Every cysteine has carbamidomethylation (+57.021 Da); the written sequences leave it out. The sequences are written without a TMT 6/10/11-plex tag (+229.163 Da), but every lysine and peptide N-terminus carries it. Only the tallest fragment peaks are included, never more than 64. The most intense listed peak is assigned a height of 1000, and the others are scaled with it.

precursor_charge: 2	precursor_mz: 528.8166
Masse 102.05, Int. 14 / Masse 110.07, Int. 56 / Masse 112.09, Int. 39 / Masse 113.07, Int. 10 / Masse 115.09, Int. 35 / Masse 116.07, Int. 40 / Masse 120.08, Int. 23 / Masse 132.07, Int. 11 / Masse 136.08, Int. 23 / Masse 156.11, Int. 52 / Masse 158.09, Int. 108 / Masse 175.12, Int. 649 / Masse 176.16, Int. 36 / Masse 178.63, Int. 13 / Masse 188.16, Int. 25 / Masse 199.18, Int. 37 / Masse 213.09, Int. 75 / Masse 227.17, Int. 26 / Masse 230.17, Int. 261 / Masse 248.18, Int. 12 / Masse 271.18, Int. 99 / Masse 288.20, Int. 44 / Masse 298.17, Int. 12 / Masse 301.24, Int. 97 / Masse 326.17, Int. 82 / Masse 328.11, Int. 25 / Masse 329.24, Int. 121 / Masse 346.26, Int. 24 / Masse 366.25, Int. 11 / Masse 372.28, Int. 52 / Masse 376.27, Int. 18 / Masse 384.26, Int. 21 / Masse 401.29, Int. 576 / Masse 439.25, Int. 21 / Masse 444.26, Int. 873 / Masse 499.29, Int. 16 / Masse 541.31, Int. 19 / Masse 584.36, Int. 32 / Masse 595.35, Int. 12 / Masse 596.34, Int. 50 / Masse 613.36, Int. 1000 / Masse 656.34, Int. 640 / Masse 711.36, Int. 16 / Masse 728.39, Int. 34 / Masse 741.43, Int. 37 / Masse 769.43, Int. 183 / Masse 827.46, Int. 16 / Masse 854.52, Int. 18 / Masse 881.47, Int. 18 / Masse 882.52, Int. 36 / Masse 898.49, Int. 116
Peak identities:
mz,ion
175.12,y1
288.20,y2
401.29,y3
613.36,y5
728.39,y6
329.24,b1
444.26,b2
541.31,b3
656.34,b4
769.43,b5
882.52,b6
158.09,y1-NH3
271.18,y2-NH3
384.26,y3-NH3
499.29,y4-NH3
595.35,y5-H2O
596.34,y5-NH3
711.36,y6-NH3
301.24,a1
741.43,a5
854.52,a6
199.18,internal IL-CO
213.09,internal DP
227.17,internal IL
326.17,internal PDI
328.11,internal DPD
439.25,internal PDIL
112.09,immonium R-NH3
230.17,tag ion
Candidates:
* VDPDILR (almost certain)
PTMs: only the fixed ones; Molecular formula: C44[13C]4H82N11[15N]O14; Calculated mass: 1055.6178 Da; Mass error: +0.8 ppm; Share of listed intensity explained: 89%; Bond coverage: 6 of 6; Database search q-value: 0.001; From protein: Uncharacterized protein (NEMVEDRAFT_v1g197241, A7RHL2); Protein positions: 140-146; Taxon: Nematostella vectensis; Order taken from the database: none

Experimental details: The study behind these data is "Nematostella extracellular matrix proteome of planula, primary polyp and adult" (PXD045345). The analysed material came from Nematostella vectensis. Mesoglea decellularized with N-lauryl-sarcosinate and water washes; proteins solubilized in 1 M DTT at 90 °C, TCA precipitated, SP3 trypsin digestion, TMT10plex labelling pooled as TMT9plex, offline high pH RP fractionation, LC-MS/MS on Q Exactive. Sample conditions: material: decellularized mesoglea (extracellular matrix). Peptides were produced with trypsin as the protease. Data acquired on Q Exactive.